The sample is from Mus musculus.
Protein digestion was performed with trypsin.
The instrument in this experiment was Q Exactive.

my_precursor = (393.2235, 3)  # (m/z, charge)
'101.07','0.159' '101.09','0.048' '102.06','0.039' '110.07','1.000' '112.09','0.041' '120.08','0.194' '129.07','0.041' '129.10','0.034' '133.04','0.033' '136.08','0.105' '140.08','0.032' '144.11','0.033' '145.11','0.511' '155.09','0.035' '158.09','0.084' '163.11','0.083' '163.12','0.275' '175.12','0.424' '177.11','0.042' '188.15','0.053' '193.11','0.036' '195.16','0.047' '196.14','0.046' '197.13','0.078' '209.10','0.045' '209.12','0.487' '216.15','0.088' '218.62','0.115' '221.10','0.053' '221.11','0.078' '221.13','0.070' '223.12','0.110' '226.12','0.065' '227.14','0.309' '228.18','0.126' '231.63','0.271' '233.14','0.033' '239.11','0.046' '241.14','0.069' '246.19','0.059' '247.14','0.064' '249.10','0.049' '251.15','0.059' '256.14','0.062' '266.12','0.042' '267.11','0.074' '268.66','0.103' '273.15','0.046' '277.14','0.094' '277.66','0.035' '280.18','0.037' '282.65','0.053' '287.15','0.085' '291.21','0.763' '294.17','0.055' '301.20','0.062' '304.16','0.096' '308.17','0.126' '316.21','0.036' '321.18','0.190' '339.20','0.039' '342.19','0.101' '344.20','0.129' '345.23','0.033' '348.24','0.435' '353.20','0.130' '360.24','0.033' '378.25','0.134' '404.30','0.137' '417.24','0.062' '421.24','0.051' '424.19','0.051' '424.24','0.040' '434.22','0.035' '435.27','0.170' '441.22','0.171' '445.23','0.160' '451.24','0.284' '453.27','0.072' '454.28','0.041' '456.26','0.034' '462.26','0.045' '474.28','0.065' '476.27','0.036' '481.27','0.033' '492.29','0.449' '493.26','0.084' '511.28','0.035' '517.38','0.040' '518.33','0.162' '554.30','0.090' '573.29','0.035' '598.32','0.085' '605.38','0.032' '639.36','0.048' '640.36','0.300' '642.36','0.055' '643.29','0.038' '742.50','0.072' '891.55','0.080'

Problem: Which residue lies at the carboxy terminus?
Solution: It is arginine (R).

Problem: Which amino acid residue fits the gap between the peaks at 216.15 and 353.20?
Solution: Observed 137.05, residue mass 137.06, matched to histidine (H).

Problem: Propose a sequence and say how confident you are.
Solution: (+144.10)-AHASLLHER - 95%

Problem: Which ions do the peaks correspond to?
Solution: 102.06 immonium E, 110.07 immonium H, 112.09 immonium R-NH3, 145.11 intact tag, 158.09 y(1)-NH3, 175.12 y(1), 177.11 b(2)^2+, 188.15 a(1), 216.15 b(1), 221.11 y(3)^2+, 247.14 b(4)-H2O^2+, 256.14 b(4)^2+, 304.16 y(2), 353.20 b(2), 424.19 y(3)-NH3, 424.24 b(3), 441.22 y(3), 493.26 b(4)-H2O, 511.28 b(4), 554.30 y(4)
Probably co-isolated: (+144.10)-YHQIGSGK(+144.10) (3+, m/z 393.22): 291.21 y(1), 348.24 y(2), 435.27 y(3), 445.23 b(2), 492.29 y(4), 573.29 b(3), 605.38 y(5)